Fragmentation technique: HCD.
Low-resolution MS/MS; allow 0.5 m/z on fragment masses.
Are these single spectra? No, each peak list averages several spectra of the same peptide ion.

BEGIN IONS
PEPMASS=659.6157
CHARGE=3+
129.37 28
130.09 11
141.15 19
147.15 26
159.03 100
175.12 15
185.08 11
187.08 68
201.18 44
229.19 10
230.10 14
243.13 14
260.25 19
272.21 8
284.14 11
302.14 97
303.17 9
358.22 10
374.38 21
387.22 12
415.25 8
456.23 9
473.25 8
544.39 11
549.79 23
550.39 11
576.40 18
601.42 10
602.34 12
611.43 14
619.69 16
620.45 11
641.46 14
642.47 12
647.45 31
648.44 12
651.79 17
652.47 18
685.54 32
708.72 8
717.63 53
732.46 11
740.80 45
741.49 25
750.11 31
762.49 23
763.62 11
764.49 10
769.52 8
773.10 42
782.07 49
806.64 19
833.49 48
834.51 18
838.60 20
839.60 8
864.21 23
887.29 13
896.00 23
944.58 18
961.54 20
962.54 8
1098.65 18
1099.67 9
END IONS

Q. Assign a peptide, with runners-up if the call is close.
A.
1. DADIEMGM(+15.99)HQADASDNLK [90%]
2. DADIEM(+15.99)GMHQADASDNLK [10%]

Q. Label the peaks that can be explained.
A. y1 147.15; y2 260.25; y3 374.38; y5 576.40; y6 647.45; y7 762.49; y8 833.49; y9 961.54; y10 1098.65; y10^2 549.79; y12^2 651.79; y13^2 717.63; y14^2 782.07; y15^2 838.60; y16^2 896.00; b2 187.08; b3 302.14; b4 415.25; b5 544.39; b7 732.46; b3-H2O 284.14; a2 159.03; a4 387.22; y6 13C 648.44; y7 13C 763.62; y8 13C 834.51; y9 13C 962.54; y10 13C 1099.67

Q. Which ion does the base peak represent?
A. m/z 159.03: a2, the first 2 residues (DA), charge 1+, minus CO.